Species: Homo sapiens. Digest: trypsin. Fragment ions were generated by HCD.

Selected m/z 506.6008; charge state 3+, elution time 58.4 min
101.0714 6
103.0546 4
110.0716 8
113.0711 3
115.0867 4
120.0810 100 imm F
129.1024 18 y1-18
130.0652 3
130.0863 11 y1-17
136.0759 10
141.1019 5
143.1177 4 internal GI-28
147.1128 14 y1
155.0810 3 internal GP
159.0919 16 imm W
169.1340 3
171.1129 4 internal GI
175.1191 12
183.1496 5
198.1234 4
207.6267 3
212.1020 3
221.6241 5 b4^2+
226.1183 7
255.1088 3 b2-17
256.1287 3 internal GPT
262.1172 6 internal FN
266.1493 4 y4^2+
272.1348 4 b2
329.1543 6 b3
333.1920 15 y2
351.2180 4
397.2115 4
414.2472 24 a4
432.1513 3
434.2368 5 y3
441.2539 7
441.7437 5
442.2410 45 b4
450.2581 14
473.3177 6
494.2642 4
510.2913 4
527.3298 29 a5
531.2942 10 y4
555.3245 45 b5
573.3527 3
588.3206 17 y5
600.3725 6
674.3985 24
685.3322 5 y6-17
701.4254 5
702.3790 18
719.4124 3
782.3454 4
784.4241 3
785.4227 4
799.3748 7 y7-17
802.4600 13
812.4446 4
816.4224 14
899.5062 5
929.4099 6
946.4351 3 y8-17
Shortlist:
#1 DRGIIFNNGPTWK (prob. 0.99)
Mass error: +1.3 ppm | Share of listed intensity explained: 63% | Bonds covered: 9 of 12 | Species: Homo sapiens